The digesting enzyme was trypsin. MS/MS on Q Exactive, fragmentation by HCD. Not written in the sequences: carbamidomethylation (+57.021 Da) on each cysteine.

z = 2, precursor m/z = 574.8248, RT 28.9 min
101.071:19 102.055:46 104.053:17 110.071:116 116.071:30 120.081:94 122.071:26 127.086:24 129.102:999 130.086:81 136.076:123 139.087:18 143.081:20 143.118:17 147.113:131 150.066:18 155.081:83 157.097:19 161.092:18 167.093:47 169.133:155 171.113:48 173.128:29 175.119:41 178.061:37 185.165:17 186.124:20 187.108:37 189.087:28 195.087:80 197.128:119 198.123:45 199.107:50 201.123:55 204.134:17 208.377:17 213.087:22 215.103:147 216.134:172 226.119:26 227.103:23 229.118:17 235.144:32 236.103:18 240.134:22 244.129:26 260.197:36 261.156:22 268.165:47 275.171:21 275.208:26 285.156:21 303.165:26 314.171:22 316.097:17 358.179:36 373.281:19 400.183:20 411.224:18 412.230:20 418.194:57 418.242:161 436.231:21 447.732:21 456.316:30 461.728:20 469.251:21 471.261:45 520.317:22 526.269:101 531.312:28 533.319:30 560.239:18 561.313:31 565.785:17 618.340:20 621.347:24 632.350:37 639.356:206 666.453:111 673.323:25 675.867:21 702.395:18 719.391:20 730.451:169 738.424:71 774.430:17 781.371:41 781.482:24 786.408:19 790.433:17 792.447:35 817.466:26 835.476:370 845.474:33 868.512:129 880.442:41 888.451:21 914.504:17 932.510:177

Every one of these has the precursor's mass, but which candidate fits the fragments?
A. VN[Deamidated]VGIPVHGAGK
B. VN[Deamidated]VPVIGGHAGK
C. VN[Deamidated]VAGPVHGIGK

VN[Deamidated]VPVIGGHAGK, choice B. Count the b and y ions that match: 9 for A, 13 for B and 6 for C.

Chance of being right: 98%
Assigned peaks:
129.102  y1-H2O+
835.476  y9+
639.356  y7+
418.242  y9++
215.103  b2+
147.113  y1+
110.071  imm. H
526.269  y6+
130.086  y1-NH3+
738.424  y8+
187.108  a2+
561.313  internal PVIGGH
314.171  b3+
275.171  y3+
469.251  y5+
186.124  y2-H2O+
412.230  y4+
411.224  b4+
204.134  y2+